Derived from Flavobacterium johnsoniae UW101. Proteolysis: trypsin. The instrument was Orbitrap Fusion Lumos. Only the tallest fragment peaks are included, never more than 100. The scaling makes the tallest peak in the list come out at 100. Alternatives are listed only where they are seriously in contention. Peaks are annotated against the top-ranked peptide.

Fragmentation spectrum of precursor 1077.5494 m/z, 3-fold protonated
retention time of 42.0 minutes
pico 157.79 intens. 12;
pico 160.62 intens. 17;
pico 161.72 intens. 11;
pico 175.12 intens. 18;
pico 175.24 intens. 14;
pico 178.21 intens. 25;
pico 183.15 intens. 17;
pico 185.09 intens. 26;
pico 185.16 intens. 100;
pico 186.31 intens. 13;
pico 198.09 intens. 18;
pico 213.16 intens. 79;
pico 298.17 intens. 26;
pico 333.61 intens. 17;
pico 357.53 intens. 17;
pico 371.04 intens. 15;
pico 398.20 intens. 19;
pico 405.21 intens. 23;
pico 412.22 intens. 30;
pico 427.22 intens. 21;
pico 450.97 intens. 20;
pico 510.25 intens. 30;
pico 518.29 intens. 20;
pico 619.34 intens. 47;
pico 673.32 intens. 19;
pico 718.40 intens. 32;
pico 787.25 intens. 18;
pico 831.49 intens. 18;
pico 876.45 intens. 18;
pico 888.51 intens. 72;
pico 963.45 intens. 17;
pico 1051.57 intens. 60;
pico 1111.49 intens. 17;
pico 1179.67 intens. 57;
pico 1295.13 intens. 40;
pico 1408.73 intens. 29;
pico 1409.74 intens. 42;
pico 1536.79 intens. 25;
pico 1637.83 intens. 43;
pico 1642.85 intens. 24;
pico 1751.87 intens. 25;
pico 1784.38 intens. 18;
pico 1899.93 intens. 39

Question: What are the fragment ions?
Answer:
175.12 y1 +R
405.21 y3 +TE
518.29 y4 +L
619.34 y5 +T
718.40 y6 +V
831.49 y7 +L
888.51 y8 +G
1051.57 y9 +Y
1179.67 y10 +K
1408.73 y12 +ND
1536.79 y13 +Q
1637.83 y14 +T
1751.87 y15 +N
876.45 y15²⁺
1295.13 y22²⁺
213.16 b2 +VL
185.16 a2
185.09 int. PS
298.17 int. PSI
427.22 int. PSIE
1409.74 y12+i

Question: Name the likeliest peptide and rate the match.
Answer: VLLGSATPSIETYFNTQNDKYGLVTLTER (high)